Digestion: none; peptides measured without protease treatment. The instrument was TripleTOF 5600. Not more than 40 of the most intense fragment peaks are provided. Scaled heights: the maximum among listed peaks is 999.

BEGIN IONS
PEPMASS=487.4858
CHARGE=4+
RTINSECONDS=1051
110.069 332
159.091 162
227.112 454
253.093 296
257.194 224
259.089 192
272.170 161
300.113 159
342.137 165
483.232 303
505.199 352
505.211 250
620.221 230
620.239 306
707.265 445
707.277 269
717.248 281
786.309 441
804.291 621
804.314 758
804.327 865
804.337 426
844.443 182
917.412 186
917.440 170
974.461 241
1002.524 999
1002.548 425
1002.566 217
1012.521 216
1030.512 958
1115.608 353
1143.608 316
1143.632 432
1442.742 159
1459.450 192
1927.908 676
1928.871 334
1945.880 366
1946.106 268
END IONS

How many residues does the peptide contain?
Peptide length = 16 residues.

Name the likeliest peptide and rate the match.
1. KEETKDWILPSDYDHA: 0.99

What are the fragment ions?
{"y(2)": 227.112, "y(3)": 342.137, "y(4)": 505.199, "y(5)": 620.239, "y(6)": 707.265, "y(7)": 804.314, "y(8)": 917.412, "b(7)": 917.440, "b(8)": 1030.512, "b(9)": 1143.608, "b(12)": 1442.742, "y(7)-H2O": 786.309, "b(8)-H2O": 1012.521, "a(8)": 1002.524, "a(9)": 1115.608, "parent-NH3^4": 483.232, "immonium H": 110.069, "immonium W": 159.091}

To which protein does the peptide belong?
Calumenin (CALU, O43852), residues 251 to 266.

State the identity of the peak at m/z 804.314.
Ion y(7) is the peak at m/z 804.314: the last 7 residues (PSDYDHA), charge 1+.

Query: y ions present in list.
y2, y3, y4, y5, y6, y7 and y8.